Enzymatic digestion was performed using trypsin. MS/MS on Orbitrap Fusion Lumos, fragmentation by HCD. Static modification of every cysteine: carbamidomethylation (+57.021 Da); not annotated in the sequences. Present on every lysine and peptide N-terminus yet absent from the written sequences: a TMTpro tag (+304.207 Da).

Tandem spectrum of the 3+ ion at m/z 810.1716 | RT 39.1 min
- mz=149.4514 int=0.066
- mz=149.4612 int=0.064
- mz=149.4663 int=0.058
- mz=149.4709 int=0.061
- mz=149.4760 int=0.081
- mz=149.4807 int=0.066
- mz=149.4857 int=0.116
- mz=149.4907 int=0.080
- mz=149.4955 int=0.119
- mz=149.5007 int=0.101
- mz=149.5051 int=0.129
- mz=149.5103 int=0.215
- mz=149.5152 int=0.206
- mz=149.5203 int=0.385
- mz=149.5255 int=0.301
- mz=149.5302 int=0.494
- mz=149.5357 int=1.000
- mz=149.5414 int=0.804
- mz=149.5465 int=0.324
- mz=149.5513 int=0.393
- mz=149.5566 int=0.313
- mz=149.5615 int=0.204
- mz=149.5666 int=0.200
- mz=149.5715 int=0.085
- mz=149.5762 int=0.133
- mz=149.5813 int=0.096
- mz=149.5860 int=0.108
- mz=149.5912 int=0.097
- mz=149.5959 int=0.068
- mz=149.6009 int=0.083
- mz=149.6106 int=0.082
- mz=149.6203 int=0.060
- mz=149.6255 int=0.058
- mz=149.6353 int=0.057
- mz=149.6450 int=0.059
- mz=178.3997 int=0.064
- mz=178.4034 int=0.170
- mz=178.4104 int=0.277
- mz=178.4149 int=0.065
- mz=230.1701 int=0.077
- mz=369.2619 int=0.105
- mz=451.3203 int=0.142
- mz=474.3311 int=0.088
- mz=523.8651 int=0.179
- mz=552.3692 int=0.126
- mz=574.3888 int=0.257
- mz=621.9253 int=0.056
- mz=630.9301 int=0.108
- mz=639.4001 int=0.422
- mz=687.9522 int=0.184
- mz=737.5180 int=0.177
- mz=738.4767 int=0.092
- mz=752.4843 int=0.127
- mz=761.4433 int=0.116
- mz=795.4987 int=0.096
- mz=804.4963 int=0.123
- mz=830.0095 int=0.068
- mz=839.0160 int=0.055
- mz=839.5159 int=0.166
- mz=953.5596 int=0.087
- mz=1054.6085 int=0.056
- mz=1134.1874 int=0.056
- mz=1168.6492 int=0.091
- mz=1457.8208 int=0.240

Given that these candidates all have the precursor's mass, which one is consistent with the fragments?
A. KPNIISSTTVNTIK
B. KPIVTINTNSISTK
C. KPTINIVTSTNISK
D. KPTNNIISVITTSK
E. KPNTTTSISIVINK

B, KPIVTINTNSISTK. Count the b and y ions that match: 3 for A, 18 for B, 7 for C, 4 for D and 3 for E.

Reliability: firm, 99%
Assignments: [(639.4001, "y3"), (574.3888, "b5^2"), (687.9522, "b7^2"), (523.8651, "b4^2"), (737.5180, "b1"), (839.5159, "y5"), (451.3203, "y1"), (752.4843, "y4"), (552.3692, "y2"), (804.4963, "parent-NH3^3"), (630.9301, "b6^2"), (369.2619, "b1^2"), (795.4987, "b9^2"), (738.4767, "b8^2"), (1168.6492, "y8"), (474.3311, "b3^2"), (953.5596, "y6"), (830.0095, "b10-H2O^2"), (1054.6085, "y7"), (621.9253, "b6-H2O^2"), (839.0160, "b10^2")]